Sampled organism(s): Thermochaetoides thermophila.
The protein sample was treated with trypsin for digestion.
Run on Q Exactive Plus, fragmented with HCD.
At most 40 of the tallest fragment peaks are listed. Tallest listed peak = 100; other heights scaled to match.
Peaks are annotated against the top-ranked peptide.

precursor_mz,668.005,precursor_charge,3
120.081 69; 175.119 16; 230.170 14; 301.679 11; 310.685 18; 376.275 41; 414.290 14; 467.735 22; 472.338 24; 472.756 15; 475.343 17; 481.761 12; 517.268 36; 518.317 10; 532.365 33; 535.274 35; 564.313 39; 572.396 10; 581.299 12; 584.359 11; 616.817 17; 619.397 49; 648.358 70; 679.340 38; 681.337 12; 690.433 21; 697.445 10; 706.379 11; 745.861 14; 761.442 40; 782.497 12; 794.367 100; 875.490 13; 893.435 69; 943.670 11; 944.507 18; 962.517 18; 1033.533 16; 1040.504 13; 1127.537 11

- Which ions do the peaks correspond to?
  175.119 -> y1 +R, 564.313 -> y4 +IFE, 679.340 -> y5 +D, 794.367 -> y6 +N[Deamidated], 893.435 -> y7 +V, 1040.504 -> y8 +F, 1127.537 -> y9 +S, 535.274 -> b3 +[TMT6plex]-AM[Oxidation]S, 648.358 -> b4 +I, 761.442 -> b5 +L, 875.490 -> b6 +N, 962.517 -> b7 +S, 517.268 -> b3-H2O, 584.359 -> b4-CH4SO, 697.445 -> b5-CH4SO, 944.507 -> b7-H2O, 120.081 -> imm(F), 230.170 -> whole tag

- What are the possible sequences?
  1. [TMT6plex]-AM[Oxidation]SILNSFVN[Deamidated]DIFER | 0.99

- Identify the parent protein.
  Histone H2B (CTHT_0048210, G0SAY2, Chaetomium thermophilum), residues 72 to 86.

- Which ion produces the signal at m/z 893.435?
  The signal at m/z 893.435 is annotated y7: the last 7 residues (VNDIFER), charge 1+.

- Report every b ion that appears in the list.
  b3, b4, b5, b6 and b7.

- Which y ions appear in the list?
  y1, y4, y5, y6, y7, y8 and y9.